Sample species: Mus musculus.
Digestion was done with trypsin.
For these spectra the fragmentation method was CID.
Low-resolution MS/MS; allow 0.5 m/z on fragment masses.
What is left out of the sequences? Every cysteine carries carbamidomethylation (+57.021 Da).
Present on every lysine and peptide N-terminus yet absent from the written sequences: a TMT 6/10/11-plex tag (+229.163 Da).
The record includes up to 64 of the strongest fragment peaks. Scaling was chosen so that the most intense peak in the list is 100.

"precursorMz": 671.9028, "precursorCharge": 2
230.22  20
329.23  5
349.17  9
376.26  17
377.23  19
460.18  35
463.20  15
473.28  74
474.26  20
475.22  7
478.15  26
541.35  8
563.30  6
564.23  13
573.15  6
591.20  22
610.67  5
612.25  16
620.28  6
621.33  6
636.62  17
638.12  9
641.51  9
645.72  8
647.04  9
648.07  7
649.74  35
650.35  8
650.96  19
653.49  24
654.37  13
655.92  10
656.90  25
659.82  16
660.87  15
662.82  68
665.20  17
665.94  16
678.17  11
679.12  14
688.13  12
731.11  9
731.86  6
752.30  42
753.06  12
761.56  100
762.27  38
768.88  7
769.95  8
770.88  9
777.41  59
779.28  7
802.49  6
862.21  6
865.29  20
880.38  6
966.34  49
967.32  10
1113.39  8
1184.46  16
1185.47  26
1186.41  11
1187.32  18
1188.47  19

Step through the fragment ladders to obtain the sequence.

The precursor, m/z 671.9028 with charge state 2+, has neutral mass 1341.791 Da.

In the y series, reading runs from the C-terminus and begins at water plus a proton (19.018):
y1 376.26: +357.24 = K(+229.16)
y2 463.20: +86.94 = S
y3 564.23: +101.03 = T
y4 665.20: +100.97 = T
y5 752.30: +87.10 = S
y6 865.29: +112.99 = L/I
y7 966.34: +101.05 = T
Going from the last y ion to the whole peptide (MH+): 376.46 = F with the terminal +229.16

Starting from a proton (1.007), the b series reads from the N-terminus:
b1 377.23: +376.22 = F with the terminal +229.16
b2 478.15: +100.92 = T
b3 591.20: +113.05 = L/I
b4 678.17: +86.97 = S
b5 779.28: +101.11 = T
b6 880.38: +101.10 = T
End of the b ladder to MH+ - H2O: 444.41 = a gap that could be K(+229.16) + S

The matched peptide is FTISTTSK, calculated mass 1341.791 Da. Caveat: nothing in these steps tells L from I.

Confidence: secure, 99%
Ion assignments: y1 at 376.26, y2 at 463.20, y3 at 564.23, y4 at 665.20, y5 at 752.30, y6 at 865.29, y7 at 966.34, b1 at 377.23, b2 at 478.15, b3 at 591.20, b4 at 678.17, b5 at 779.28, b6 at 880.38, b2-H2O at 460.18, b3-H2O at 573.15, b6-H2O at 862.21, a1 at 349.17, a3 at 563.30, precursor-H2O 2+ at 662.82